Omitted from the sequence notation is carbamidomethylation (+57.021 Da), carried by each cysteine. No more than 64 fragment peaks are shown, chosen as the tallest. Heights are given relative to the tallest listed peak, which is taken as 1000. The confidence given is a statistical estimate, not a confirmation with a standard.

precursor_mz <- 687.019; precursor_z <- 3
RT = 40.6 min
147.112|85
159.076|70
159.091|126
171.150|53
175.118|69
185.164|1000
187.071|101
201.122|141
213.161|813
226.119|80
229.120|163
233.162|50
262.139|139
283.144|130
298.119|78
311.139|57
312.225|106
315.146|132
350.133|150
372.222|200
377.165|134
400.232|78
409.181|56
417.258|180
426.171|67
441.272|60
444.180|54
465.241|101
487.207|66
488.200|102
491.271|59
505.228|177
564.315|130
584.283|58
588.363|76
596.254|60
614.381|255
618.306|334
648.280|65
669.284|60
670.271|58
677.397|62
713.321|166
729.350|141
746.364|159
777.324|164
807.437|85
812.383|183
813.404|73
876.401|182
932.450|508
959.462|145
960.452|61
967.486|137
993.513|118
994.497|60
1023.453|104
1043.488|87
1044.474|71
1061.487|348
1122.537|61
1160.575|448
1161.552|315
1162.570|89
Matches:
* VDLHVISNDVCAQVHPQK (0.90)
Mods: only the fixed ones
Chemical formula: C88H143N27O28S
Bond coverage: 8 of 17
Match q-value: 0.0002
Neutral mass: 2058.035 Da
Residues the ladder does not order: V1-H4, S7-D9, A12-H15, P16-Q17
Ion assignments: 147.112 = y1, 372.222 = y3, 807.437 = y7, 967.486 = y8, 465.241 = b4, 564.315 = b5, 677.397 = b6, 993.513 = b9, 491.271 = y4-H2O

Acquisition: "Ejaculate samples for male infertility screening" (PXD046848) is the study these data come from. The sample is from Homo sapiens. The study compares the proteome of whole ejaculate with the proteomes of seminal plasma and spermatozoa separated from the same ejaculate. The aim is to judge whether ejaculate can serve as a simple specimen for protein markers of male fertility. Semen came from three healthy normozoospermic fertile donors; each fraction was measured by label-free shotgun proteomics with technical replicate injections. Proteins were proteolysed with trypsin. The instrument in this experiment was Q Exactive HF.